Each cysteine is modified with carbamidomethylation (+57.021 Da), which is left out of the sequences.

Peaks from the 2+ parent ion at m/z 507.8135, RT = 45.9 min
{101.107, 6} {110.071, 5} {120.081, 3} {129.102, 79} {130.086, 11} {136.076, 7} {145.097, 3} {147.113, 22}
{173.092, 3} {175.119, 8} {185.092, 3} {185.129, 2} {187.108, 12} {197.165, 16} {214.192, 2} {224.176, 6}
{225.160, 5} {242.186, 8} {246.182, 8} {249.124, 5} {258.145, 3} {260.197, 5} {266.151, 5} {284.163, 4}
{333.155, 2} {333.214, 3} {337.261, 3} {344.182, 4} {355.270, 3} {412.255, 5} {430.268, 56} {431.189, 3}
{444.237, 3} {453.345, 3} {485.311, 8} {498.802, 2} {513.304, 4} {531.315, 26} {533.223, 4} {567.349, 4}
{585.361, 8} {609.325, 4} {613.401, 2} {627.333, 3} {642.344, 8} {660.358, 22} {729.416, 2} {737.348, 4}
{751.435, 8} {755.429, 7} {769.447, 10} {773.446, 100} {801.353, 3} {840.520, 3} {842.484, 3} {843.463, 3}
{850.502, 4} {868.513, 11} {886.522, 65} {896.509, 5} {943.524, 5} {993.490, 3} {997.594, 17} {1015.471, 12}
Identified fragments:
y1: 147.113
y2: 246.182
y3: 333.214
y4: 430.268
y5: 531.315
y6: 660.358
y7: 773.446
y8: 886.522
b2: 242.186
b3: 355.270
b5: 585.361
b7: 769.447
b8: 868.513
y1-H2O: 129.102
y1-NH3: 130.086
y4-H2O: 412.255
y5-H2O: 513.304
y6-H2O: 642.344
y7-H2O: 755.429
b2-H2O: 224.176
b2-NH3: 225.160
b3-H2O: 337.261
b5-H2O: 567.349
b7-H2O: 751.435
b8-H2O: 850.502
a1: 101.107
a2: 214.192
a8: 840.520
internal-PS: 185.092
internal-SV: 187.108
internal-PSV-H2O: 266.151
internal-PSV: 284.163
internal-LET: 344.182
Candidates:
- KLLETPSVK - 0.99
Modifications: none
Calculated monoisotopic mass: 1013.6121 Da
Intensity explained: 78%
Cleavages seen: 8 of 8
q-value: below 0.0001
Stretches of unproven order: none

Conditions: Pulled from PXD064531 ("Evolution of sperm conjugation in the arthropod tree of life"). Conditions of this sample: organism: Cuerna striata; material: spermatostyles (pooled from several males); extract: SDS-PAGE gel slice, in-gel tryptic digest; fraction: gel slice 4. Proteolysis: trypsin. The spectra were recorded on Orbitrap Fusion Lumos.